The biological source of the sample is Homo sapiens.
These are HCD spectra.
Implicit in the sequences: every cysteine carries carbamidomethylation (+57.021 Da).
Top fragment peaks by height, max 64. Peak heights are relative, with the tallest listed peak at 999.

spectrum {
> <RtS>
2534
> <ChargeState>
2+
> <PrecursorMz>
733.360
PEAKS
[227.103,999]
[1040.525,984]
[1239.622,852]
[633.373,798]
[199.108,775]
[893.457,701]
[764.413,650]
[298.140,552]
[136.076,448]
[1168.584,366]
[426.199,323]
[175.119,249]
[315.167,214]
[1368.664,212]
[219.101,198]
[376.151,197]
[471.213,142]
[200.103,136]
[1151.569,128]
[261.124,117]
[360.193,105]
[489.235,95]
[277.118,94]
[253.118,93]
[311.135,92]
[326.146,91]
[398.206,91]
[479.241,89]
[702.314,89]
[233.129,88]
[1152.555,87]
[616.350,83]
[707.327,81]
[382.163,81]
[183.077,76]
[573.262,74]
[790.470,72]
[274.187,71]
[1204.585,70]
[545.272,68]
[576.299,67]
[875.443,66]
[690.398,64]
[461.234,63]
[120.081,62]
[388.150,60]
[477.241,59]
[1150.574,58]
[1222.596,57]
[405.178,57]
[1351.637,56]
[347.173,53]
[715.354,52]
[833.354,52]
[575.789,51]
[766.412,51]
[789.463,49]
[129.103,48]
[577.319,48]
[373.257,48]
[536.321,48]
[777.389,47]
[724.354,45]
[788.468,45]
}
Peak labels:
* 227.103 = b2
* 1040.525 = y8
* 1239.622 = y10
* 633.373 = y5
* 199.108 = a2
* 893.457 = y7
* 764.413 = y6
* 298.140 = b3
* 136.076 = imm Y
* 1168.584 = y9
* 426.199 = b4
* 175.119 = y1
* 1368.664 = y11
* 200.103 = AQ internal
* 261.124 = PY internal
* 360.193 = PYV internal
* 277.118 = FE internal
* 398.206 = a4
* 702.314 = b6
* 233.129 = PY-CO internal
* 616.350 = y5-NH3
* 573.262 = b5
* 274.187 = y2
* 545.272 = a5
* 875.443 = y7-H2O
* 120.081 = imm F
* 1150.574 = y9-H2O
* 1222.596 = y10-NH3
* 405.178 = QFE internal
* 1351.637 = y11-NH3
* 347.173 = AQF internal
* 833.354 = b7
* 575.789 = y9-H2O 2+
* 373.257 = y3
* 536.321 = y4
* 724.354 = parent-H2O 2+
Peptide: PEAQFEMPYVVR
Estimated confidence: 99%
Alternative assignments: -
Formula: C67H100N16O19S | Calculated monoisotopic mass: 1464.7071 Da | Matched intensity: 80% | Bond coverage: 11 of 11 | Protein's organism: Homo sapiens | Residues whose order the peaks leave open: none